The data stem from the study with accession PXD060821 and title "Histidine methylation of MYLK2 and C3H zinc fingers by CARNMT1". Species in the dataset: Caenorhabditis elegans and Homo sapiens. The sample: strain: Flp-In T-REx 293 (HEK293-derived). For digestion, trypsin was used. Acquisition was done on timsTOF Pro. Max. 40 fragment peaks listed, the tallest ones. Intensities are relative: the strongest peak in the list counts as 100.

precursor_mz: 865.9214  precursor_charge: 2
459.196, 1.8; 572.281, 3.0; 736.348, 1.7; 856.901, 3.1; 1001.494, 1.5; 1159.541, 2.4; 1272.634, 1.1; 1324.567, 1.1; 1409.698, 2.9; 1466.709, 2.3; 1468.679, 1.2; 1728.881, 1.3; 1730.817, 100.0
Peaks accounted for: 459.20 b4, 572.28 b5, 856.90 precursor-H2O^2, 1159.54 y9, 1272.63 y10, 1324.57 b11, 1409.70 y11, 1466.71 y12, 1730.82 precursor
Call: TYGHLYMQNSELFK - 0.90
Elemental formula: C79H115N19O23S
Error: +8.6 ppm
Cleavages seen: 5 of 13
Species: Homo sapiens
Neutral mass: 1729.828 Da
Residues the ladder does not order: T1-Y2, Y6-E11, L12-K14